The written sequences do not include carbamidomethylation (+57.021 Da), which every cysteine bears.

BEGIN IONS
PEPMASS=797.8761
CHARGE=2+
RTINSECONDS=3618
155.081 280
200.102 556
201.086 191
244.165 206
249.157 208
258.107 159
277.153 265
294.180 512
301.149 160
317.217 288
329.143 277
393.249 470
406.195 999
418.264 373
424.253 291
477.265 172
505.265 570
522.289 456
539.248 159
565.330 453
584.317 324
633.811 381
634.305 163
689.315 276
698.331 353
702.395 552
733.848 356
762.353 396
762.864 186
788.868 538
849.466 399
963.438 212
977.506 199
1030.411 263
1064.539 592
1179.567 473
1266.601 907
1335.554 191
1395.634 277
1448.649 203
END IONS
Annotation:
317.217,y3 +GIK
418.264,y4 +T
565.330,y5 +F
702.395,y6 +H
849.466,y7 +F
977.506,y8 +Q
1064.539,y9 +S
1179.567,y10 +D
1266.601,y11 +S
633.811,y11 2+
1395.634,y12 +E
698.331,y12 2+
733.848,y13 2+ +A
762.353,y14 2+ +G
200.102,b3 +AGA
329.143,b4 +E
1030.411,b10
1335.554,b13 +FTG
1448.649,b14 +I
689.315,y12-H2O 2+
301.149,a4
788.868,p-H2O 2+
201.086,int(AE)
258.107,int(GAE)
Peptide call: AGAESDSQFHFTGIK
P(correct): 0.99
PTMs: none
Molecular formula: C70H103N19O24
Monoisotopic mass: 1593.7423 Da
Share of listed intensity explained: 62%
Bond coverage: 14 of 14
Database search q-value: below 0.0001
Source protein: ATP synthase membrane subunit DAPIT, mitochondrial (Atp5mk, A0A3L7HY44)
Protein positions: 2-16
Protein's organism: Cricetulus griseus
Neutral mass: 1593.738 Da
Order taken from the database: none

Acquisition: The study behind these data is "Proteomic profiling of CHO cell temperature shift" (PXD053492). The sample was sourced from Cricetulus griseus. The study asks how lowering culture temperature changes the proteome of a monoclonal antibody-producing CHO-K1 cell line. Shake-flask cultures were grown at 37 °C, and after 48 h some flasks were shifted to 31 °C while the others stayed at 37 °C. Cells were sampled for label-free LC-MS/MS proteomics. The sample: strain: CHO-K1 (monoclonal antibody producing); material: cells; medium: SFM-II; treatment: temperature shift to 31 °C. Enzymatic digestion was performed using trypsin. Fragment spectra were generated by HCD and measured on Orbitrap Eclipse.